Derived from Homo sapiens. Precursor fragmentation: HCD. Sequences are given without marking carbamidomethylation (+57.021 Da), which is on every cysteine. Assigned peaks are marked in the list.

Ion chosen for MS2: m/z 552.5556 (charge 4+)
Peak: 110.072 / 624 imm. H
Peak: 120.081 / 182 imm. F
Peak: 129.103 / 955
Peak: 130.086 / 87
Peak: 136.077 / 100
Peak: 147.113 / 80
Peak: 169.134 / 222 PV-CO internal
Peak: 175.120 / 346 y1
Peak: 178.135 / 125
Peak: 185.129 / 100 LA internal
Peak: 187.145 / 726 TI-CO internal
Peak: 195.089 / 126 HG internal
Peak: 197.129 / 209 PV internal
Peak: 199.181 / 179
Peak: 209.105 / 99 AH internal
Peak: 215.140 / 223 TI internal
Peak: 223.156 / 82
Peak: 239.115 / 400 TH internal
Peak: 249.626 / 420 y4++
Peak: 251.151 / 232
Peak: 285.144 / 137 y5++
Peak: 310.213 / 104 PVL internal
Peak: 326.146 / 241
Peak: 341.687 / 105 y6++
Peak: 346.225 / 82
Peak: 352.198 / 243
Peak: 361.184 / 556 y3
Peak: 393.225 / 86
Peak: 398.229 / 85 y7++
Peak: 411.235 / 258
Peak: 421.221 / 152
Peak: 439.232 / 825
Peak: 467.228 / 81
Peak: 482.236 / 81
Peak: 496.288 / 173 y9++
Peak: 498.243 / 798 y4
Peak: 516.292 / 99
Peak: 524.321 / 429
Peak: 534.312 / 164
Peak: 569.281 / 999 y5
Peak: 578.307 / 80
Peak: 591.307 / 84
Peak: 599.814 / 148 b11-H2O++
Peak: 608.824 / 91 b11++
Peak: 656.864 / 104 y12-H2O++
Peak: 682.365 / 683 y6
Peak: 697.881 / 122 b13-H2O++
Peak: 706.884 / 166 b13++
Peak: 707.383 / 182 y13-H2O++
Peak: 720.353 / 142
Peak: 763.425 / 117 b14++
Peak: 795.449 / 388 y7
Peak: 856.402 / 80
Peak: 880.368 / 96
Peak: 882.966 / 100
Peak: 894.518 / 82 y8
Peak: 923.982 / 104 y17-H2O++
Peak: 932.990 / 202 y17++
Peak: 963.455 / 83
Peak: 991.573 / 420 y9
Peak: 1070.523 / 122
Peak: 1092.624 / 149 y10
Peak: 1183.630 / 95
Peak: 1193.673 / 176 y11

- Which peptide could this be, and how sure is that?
  KTITGFQTHTTPVLLAHGER
Probability correct: 0.99

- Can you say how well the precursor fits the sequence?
  The error is +3.4 ppm, given a calculated m/z of 552.5537.

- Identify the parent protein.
  26S proteasome non-ATPase regulatory subunit 2 (PSMD2, Q13200), residues 860 to 879.

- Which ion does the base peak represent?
  Ion: y5. m/z: 569.281. Corresponds to the last 5 residues (AHGER), charge 1+.

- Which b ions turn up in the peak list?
  b11, b13 and b14.